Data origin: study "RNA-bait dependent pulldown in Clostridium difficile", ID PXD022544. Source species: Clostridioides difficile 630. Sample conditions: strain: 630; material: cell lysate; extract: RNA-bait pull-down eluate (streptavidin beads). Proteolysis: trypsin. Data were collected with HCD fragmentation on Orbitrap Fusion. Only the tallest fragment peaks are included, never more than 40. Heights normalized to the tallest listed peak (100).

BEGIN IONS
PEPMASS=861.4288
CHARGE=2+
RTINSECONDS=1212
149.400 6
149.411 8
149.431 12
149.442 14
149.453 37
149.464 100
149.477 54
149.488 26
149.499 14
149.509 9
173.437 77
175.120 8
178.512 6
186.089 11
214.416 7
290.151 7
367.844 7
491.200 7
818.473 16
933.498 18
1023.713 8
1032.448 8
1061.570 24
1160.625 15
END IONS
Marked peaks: 175.120 (y1) | 186.089 (b2) | 290.151 (y2) | 818.473 (y7) | 933.498 (y8) | 1061.570 (y9) | 1160.625 (y10)
Proposed sequence: ANTQM(+15.99)VQDTSVKIDR, 99%
Mods: oxidation on M5
Calculated mass: 1720.8414 Da
Precursor error: +1.0 ppm
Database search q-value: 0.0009
Protein: Oxidoreductase (CD630_16230, Q186H7)
Residues: 693-707
Measured neutral mass: 1720.843 Da
Residues whose order the peaks leave open: A1-N2, T3-M5, T9-I13